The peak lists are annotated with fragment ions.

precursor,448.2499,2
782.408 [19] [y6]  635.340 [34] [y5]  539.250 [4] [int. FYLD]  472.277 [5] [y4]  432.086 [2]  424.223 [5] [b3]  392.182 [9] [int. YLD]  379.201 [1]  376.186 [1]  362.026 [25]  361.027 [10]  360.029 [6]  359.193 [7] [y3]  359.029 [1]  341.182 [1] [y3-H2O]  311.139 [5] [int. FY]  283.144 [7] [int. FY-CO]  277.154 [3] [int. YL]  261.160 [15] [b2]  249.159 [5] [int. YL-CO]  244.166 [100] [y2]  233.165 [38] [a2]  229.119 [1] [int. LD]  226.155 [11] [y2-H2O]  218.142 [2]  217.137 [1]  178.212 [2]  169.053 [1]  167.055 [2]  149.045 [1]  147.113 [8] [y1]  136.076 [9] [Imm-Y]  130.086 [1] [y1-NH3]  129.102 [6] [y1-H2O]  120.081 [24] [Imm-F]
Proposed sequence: LFYLDPK
Match probability: 0.99
Also possible: nothing close
Formula: C45H66N8O11
Calculated monoisotopic mass: 894.4851 Da
Precursor mass error: +0.2 ppm
Protein: Very long-chain fatty acid transport protein (LOC113501233, A0A7E5WBP1)
Measured neutral mass: 894.485 Da
Order taken from the database: none

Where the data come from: The study's record names Spodoptera frugiperda and Trichoplusia ni. Experimental condition: strain: High Five; material: cells; extract: tryptic peptides, high pH reversed-phase prefractionated; method: MaxQuant Andromeda peak list, HCD FTMS. Digestion was done with trypsin. Charge deconvolution was applied to those fragments whose charge was readable.